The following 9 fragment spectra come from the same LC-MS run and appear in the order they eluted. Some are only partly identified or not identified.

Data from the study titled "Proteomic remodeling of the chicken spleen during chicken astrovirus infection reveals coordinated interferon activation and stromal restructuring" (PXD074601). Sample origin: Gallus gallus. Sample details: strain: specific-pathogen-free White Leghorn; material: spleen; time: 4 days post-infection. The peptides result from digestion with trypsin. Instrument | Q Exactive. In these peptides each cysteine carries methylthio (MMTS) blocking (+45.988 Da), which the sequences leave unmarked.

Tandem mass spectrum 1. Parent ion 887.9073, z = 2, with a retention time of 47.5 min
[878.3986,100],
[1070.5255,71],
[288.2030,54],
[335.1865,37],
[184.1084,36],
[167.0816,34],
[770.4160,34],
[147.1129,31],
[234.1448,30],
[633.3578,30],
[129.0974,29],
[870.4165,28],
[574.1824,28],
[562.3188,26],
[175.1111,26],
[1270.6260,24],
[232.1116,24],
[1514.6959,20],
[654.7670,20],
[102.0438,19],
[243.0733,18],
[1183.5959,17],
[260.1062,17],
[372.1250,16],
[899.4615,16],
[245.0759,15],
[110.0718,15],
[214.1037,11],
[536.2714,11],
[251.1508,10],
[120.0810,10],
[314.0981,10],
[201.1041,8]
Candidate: QMEDSLGNEHANLTSK at M+1
ID confidence: 0.99
PTMs: none | Chemical formula: C71H116N22O29S | Cleavages seen: 11 of 15 | Stretches of unproven order: Q1-M2, E3-D4, G7-N8, N12-L13
Fragment ions: 110.0718 = imm(H) | 147.1129 = y1 | 232.1116 = a2 | 234.1448 = y2 | 245.0759 = internal-ED | 260.1062 = b2 | 335.1865 = y3 | 372.1250 = b3-NH3 | 562.3188 = y5 | 574.1824 = b5-NH3 | 633.3578 = y6 | 654.7670 = b12-H2O++ | 770.4160 = y7 | 878.3986 = precursor-H2O++ | 899.4615 = y8 | 1070.5255 = y10 | 1183.5959 = y11 | 1270.6260 = y12 | 1514.6959 = y14

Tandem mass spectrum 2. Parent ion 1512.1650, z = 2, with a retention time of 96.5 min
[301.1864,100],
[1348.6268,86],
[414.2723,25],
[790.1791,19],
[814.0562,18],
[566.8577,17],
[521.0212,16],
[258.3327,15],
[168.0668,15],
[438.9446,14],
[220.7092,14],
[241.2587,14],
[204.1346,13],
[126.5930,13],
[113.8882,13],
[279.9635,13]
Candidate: AEVLEEIEDSRDEAEDDDSSESASLPGK at M+1
ID confidence: 0.60
Fragment ions: 204.1346 = y2 | 301.1864 = y3 | 414.2723 = y4

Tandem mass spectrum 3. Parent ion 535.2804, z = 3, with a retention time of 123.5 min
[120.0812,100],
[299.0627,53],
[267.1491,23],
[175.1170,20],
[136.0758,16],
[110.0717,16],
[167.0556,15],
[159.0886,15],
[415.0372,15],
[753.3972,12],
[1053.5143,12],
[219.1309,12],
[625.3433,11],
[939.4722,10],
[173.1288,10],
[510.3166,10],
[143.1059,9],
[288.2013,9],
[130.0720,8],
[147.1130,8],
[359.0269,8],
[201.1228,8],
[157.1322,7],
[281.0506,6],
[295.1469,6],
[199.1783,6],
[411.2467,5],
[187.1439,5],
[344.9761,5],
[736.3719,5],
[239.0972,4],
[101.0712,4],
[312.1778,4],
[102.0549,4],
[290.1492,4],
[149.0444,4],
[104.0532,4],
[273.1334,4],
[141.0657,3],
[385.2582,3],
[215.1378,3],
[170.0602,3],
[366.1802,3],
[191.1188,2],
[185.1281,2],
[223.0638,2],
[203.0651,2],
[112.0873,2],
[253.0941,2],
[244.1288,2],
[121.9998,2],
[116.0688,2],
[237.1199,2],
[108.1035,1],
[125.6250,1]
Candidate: FFAAINWQDVVHR at M+1
ID confidence: 0.99
PTMs: none | Chemical formula: C76H107N21O18 | Cleavages seen: 10 of 12 | Stretches of unproven order: A4-I5
Fragment ions: 101.0712 = imm(Q) | 110.0717 = imm(H) | 112.0873 = imm(R-NH3) | 120.0812 = imm(F) | 157.1322 = internal-AI-CO | 175.1170 = y1 | 185.1281 = internal-AI | 267.1491 = a2 | 290.1492 = internal-FAA | 295.1469 = b2 | 312.1778 = y2 | 366.1802 = b3 | 411.2467 = y3 | 510.3166 = y4 | 625.3433 = y5 | 736.3719 = y6-NH3 | 753.3972 = y6 | 939.4722 = y7 | 1053.5143 = y8

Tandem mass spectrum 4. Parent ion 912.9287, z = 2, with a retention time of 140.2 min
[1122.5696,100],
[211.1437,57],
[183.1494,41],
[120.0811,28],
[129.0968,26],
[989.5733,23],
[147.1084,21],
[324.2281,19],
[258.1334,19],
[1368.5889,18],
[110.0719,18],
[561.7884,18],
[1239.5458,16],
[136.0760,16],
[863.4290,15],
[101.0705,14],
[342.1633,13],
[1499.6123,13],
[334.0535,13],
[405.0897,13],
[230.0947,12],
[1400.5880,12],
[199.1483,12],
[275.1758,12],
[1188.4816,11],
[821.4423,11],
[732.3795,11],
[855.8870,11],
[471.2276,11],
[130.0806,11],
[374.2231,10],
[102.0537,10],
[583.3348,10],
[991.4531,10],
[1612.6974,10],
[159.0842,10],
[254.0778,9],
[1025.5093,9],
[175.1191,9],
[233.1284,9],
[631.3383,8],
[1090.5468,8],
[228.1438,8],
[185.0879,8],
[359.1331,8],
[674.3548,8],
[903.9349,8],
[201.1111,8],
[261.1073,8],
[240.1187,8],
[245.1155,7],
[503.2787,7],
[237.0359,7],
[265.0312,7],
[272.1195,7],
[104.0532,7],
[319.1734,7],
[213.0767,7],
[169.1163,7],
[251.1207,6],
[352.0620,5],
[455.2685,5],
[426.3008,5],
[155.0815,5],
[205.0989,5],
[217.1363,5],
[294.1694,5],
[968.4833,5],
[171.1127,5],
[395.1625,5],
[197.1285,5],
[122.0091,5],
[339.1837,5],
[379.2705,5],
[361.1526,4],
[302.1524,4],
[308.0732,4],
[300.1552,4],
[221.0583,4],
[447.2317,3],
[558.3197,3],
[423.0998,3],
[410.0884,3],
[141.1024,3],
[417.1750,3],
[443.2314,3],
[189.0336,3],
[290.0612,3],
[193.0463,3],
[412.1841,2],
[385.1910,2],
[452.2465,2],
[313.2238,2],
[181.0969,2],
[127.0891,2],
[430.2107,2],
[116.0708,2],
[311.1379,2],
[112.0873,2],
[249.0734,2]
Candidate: LPLMECVQMTQEVQK at M+2
ID confidence: 0.90
PTMs: only the fixed ones | Chemical formula: C76H131N19O24S4 | Cleavages seen: 10 of 14 | Stretches of unproven order: L1-P2, V7-Q8, E12-V13, Q14-K15
Fragment ions: 101.0705 = imm(Q) | 102.0537 = imm(E) | 104.0532 = imm(M) | 183.1494 = a2 | 211.1437 = b2 | 275.1758 = y2 | 324.2281 = b3 | 361.1526 = internal-QMT | 410.0884 = internal-MEC | 455.2685 = b4 | 471.2276 = internal-PLME | 503.2787 = y4 | 631.3383 = y5 | 732.3795 = y6 | 863.4290 = y7 | 1090.5468 = y9 | 1239.5458 = y10 | 1368.5889 = y11 | 1499.6123 = y12 | 1612.6974 = y13

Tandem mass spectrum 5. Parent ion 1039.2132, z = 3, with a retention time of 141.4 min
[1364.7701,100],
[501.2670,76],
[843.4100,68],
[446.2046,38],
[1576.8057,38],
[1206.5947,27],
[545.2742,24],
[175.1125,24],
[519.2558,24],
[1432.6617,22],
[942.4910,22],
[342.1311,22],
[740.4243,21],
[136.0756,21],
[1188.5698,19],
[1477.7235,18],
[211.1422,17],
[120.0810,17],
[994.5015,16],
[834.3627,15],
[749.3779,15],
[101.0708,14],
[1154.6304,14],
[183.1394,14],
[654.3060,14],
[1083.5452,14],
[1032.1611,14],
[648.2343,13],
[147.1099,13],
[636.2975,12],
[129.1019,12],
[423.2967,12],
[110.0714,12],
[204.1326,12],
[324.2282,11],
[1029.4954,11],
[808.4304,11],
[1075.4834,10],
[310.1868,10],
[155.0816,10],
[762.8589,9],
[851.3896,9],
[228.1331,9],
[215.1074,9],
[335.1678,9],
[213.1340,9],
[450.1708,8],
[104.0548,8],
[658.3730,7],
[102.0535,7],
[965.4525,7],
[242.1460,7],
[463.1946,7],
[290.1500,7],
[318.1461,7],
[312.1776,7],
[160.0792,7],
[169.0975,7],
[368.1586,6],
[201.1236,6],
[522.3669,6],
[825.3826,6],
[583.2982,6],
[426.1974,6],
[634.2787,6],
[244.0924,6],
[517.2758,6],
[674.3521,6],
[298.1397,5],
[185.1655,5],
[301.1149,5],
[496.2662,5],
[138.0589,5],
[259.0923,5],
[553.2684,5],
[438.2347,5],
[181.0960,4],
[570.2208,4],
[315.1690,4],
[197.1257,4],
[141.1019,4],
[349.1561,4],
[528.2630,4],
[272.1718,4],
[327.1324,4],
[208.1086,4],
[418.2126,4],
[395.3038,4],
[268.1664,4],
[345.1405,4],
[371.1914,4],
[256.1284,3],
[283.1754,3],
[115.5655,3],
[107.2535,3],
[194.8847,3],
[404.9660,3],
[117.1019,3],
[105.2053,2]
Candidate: QPPNVDEAIEIPGYQVPIIVVPSYPHSR at M+1
ID confidence: 0.85
PTMs: none | Chemical formula: C143H220N36O42 | Cleavages seen: 6 of 27 | Stretches of unproven order: Q1-A8, I9-I11, P12-V16, P17-I18, I19-V21, P22-Y24, P25-R28
Fragment ions: 101.0708 = a1 | 102.0535 = imm(E) | 110.0714 = imm(H) | 136.0756 = imm(Y) | 208.1086 = b2-H2O | 268.1664 = internal-IPG | 318.1461 = internal-PGY | 324.2282 = internal-PII | 423.2967 = internal-VPII | 426.1974 = internal-PNVD | 446.2046 = internal-PGYQ | 496.2662 = y4 | 519.2558 = b5-NH3 | 522.3669 = internal-PIIVV | 545.2742 = internal-PGYQV | 634.2787 = b6-NH3 | 834.3627 = b8-NH3 | 843.4100 = y7 | 851.3896 = b8 | 1154.6304 = y10 | 1206.5947 = b11 | 1364.7701 = y12

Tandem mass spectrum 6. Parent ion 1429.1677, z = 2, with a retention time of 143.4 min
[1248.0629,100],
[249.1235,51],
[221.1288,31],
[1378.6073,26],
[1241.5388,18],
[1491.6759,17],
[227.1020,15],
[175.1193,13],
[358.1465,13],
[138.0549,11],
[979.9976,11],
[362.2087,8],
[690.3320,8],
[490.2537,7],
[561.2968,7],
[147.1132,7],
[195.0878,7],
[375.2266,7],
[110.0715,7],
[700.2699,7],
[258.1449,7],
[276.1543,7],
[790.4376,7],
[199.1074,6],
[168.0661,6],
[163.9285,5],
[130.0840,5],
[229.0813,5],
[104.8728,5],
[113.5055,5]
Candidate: TFIPEMSETSEILHYTASEAEDVEK at M+1
ID confidence: 0.90
PTMs: none | Chemical formula: C124H190N28O47S | Cleavages seen: 10 of 24 | Stretches of unproven order: T1-F2, P4-I12, Y15-E19, A20-E21
Fragment ions: 110.0715 = imm(H) | 130.0840 = y1-NH3 | 147.1132 = y1 | 199.1074 = internal-PE-CO | 221.1288 = a2 | 227.1020 = internal-PE | 249.1235 = b2 | 258.1449 = y2-H2O | 276.1543 = y2 | 358.1465 = internal-PEM | 362.2087 = b3 | 375.2266 = y3 | 490.2537 = y4 | 690.3320 = y6 | 1241.5388 = y11 | 1248.0629 = y22++ | 1378.6073 = y12 | 1491.6759 = y13

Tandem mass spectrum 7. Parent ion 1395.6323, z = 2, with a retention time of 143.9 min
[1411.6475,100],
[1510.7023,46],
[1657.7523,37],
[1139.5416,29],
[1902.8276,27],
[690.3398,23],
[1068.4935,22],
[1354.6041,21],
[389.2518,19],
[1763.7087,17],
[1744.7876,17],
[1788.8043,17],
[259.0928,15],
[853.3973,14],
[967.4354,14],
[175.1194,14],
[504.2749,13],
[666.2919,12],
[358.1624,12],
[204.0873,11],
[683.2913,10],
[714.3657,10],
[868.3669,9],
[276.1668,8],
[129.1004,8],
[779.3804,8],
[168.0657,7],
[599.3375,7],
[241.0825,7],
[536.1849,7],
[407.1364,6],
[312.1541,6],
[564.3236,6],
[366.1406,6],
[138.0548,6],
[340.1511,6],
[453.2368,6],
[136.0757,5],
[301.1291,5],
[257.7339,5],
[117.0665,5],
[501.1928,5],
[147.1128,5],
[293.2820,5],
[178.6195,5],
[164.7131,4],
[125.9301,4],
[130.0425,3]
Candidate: EEVLDNWNMFVGSQATNYGEDLTR at M+2
ID confidence: 0.95
PTMs: none | Chemical formula: C120H178N32O43S | Cleavages seen: 17 of 23 | Stretches of unproven order: L4-W7, S13-Q14, G19-E20
Fragment ions: 136.0757 = imm(Y) | 175.1194 = y1 | 241.0825 = b2-H2O | 259.0928 = b2 | 276.1668 = y2 | 301.1291 = internal-NW | 340.1511 = b3-H2O | 358.1624 = b3 | 389.2518 = y3 | 453.2368 = b4-H2O | 504.2749 = y4 | 683.2913 = b6-NH3 | 690.3398 = y6 | 853.3973 = y7 | 868.3669 = b7-H2O | 967.4354 = y8 | 1068.4935 = y9 | 1139.5416 = y10 | 1354.6041 = y12 | 1411.6475 = y13 | 1510.7023 = y14 | 1657.7523 = y15 | 1788.8043 = y16 | 1902.8276 = y17

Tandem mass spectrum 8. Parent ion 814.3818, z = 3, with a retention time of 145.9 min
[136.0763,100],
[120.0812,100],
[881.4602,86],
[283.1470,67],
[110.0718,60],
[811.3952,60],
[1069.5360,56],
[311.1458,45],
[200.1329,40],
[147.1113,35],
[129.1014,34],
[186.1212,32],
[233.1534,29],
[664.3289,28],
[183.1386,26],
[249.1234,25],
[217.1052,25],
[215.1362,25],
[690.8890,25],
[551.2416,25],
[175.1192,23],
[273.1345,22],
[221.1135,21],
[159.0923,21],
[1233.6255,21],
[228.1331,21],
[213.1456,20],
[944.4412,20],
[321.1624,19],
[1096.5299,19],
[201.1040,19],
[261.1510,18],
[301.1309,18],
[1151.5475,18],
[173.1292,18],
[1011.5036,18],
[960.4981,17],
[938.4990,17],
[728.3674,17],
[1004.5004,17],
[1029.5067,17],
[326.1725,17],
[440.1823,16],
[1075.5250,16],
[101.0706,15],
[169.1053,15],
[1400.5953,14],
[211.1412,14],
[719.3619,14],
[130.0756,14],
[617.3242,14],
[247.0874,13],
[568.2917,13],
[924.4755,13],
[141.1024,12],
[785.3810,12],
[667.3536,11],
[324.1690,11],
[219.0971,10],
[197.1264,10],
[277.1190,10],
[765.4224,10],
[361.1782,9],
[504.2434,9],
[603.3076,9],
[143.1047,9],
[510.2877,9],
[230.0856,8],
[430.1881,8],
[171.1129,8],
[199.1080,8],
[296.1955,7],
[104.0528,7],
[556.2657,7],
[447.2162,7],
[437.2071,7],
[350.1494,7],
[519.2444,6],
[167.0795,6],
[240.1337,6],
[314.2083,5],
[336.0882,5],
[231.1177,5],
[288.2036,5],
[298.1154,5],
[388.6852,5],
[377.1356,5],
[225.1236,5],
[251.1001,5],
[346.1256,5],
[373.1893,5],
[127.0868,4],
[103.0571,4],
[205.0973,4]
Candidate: VPGHYLVDDSDDDSLFINICR at M+2
ID confidence: 0.90
PTMs: only the fixed ones | Chemical formula: C105H159N27O36S2 | Cleavages seen: 10 of 20 | Stretches of unproven order: V1-P2, G3-L6, V7-D8, D9-D13, I19-C20
Fragment ions: 110.0718 = imm(H) | 120.0812 = imm(F) | 136.0763 = imm(Y) | 175.1192 = y1 | 197.1264 = b2 | 437.2071 = y3 | 551.2416 = y4 | 664.3289 = y5 | 667.3536 = b6 | 811.3952 = y6 | 881.4602 = b8 | 924.4755 = y7 | 1011.5036 = y8

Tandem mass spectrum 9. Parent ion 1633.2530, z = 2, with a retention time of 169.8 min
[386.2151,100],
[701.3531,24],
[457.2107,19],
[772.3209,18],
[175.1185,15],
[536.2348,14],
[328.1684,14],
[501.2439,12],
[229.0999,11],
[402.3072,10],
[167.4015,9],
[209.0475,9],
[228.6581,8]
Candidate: SLGYDLPMVEEGEPDPEFESILDTVDPNR at M+2
ID confidence: 0.60
Fragment ions: 175.1185 = y1 | 229.0999 = internal-PM | 328.1684 = internal-PMV | 386.2151 = y3 | 457.2107 = internal-DLPM | 501.2439 = y4 | 536.2348 = b5 | 701.3531 = y6